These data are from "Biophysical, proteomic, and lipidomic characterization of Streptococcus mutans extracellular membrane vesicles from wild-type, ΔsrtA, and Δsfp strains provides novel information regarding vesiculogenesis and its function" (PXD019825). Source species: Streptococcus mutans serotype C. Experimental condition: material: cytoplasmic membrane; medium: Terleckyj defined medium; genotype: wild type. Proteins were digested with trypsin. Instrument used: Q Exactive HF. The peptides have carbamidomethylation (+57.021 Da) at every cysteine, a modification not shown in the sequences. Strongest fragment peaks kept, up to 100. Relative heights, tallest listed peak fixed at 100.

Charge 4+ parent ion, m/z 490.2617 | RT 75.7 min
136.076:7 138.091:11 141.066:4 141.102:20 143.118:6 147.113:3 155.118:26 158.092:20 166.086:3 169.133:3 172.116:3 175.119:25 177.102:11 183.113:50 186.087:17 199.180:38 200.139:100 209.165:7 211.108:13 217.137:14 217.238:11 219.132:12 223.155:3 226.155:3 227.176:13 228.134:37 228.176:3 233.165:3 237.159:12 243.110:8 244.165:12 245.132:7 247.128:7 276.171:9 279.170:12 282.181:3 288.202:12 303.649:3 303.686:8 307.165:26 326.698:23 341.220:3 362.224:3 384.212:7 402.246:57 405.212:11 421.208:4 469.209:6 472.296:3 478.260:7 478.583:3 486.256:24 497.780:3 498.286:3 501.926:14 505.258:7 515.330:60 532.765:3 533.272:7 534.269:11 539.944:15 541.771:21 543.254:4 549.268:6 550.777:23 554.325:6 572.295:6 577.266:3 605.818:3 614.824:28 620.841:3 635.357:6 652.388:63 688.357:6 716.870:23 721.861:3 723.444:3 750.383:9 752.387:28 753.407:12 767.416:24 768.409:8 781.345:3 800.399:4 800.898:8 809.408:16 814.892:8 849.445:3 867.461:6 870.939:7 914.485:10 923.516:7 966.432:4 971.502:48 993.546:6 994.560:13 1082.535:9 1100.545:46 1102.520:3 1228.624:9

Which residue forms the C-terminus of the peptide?
Arginine, i.e. R.

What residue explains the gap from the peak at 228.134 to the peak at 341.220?
Spacing 113.086 -> leucine or isoleucine (L/I), residue mass 113.084.

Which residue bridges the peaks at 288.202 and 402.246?
The gap equals 114.044 and corresponds to asparagine (N), which has a residue mass of 114.043.

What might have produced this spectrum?
NLLNAGFKEGFDHINLR
Probability correct: 0.99
Lower-ranked matches: n/a

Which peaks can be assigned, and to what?
y1-NH3 158.092; y1 175.119; internal NA 186.087; internal LL-CO 199.180; a2 200.139; b2-NH3 211.108; internal LL 227.176; b2 228.134; internal NAG 243.110; internal FK 276.171; y2 288.202; y5^2 326.698; b3 341.220; y6^2 384.212; y3 402.246; internal FKE 405.212; y8^2 486.256; y13^3 501.926; y4 515.330; y14^3 539.944; y9-H2O^2 541.771; y9^2 550.777; y10-H2O^2 605.818; y10^2 614.824; y5-NH3 635.357; y5 652.388; y11^2 688.357; y12^2 716.870; y6-NH3 750.383; y13^2 752.387; y6 767.416; y14-H2O^2 800.399; y14-NH3^2 800.898; y14^2 809.408; y7 914.485; y8 971.502; y9-H2O 1082.535; y9 1100.545

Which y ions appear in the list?
y1, y2, y3, y4, y5, y6, y7, y8, y9, y10, y11, y12, y13 and y14.

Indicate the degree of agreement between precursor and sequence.
We calculate m/z 490.2615, so the error is +0.4 ppm.

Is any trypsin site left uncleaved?
1 missed: after K8.